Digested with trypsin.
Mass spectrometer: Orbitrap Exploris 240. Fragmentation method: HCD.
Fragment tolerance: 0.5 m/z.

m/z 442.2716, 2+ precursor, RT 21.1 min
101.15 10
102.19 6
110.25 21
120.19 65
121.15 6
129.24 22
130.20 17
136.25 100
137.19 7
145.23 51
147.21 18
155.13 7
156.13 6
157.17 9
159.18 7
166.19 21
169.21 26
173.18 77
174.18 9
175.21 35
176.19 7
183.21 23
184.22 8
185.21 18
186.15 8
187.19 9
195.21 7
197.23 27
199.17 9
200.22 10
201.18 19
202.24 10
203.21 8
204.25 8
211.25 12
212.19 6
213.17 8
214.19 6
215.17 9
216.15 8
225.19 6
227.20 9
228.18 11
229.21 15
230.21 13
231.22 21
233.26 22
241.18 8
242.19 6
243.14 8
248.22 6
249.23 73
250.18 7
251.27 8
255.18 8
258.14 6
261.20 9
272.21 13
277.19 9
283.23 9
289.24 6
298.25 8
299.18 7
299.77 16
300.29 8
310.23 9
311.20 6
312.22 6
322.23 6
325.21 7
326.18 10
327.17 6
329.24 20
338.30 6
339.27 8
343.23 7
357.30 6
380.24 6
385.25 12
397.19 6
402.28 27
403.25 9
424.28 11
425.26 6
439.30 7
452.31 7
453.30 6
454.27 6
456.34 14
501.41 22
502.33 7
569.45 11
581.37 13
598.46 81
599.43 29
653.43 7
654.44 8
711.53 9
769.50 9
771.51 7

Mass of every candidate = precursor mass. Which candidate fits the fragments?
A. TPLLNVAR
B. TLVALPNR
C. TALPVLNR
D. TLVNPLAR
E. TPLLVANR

Candidate C: TALPVLNR. Matches (b and y ions) = 6 for A, 5 for B, 9 for C, 4 for D and 7 for E.

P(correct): 0.99
Fragment annotation: 175.21 y1 | 289.24 y2 | 402.28 y3 | 501.41 y4 | 598.46 y5 | 299.77 y5 2+ | 711.53 y6 | 173.18 b2 | 157.17 y1-H2O | 272.21 y2-NH3 | 385.25 y3-NH3 | 581.37 y5-NH3 | 155.13 b2-H2O | 145.23 a2 | 403.25 y3 iso1 | 502.33 y4 iso1 | 599.43 y5 iso1